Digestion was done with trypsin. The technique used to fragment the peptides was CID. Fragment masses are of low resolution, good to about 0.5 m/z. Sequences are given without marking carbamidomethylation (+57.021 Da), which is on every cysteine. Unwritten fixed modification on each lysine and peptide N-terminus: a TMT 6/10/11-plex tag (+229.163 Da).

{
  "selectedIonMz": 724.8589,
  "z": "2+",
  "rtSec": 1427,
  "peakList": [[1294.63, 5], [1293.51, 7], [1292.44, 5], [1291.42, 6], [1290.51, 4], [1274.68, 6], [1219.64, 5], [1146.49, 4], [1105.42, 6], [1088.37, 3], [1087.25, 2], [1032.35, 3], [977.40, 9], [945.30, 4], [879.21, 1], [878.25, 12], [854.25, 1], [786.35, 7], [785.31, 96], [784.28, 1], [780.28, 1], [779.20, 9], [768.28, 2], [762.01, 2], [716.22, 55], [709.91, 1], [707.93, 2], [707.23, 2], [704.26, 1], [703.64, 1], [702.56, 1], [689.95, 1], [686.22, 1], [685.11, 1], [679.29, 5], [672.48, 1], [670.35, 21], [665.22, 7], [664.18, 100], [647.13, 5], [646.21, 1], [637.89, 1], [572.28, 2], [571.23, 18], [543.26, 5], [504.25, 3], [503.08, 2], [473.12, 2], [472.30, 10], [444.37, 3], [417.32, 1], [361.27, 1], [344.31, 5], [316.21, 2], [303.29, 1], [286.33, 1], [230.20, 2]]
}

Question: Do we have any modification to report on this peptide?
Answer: No modifications to list.

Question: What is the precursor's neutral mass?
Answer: From (m/z − 1.00728) × 2 we get 1447.703 Da.

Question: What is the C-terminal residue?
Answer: That is arginine (R).

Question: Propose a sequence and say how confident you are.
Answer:
  NQVVDCSNQR, probability 99%

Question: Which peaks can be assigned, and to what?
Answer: 344.31 b1, 472.30 b2, 473.12 b2 M+1, 504.25 y4, 543.26 a3, 571.23 b3, 572.28 b3 M+1, 647.13 y5-NH3, 664.18 y5, 665.22 y5 M+1, 670.35 b4, 768.28 b5-NH3, 779.20 y6, 780.28 y6 M+1, 785.31 b5, 786.35 b5 M+1, 878.25 y7, 879.21 y7 M+1, 945.30 b6, 977.40 y8, 1032.35 b7, 1088.37 y9-NH3, 1105.42 y9, 1146.49 b8, 1274.68 b9

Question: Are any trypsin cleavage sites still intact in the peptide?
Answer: It has none.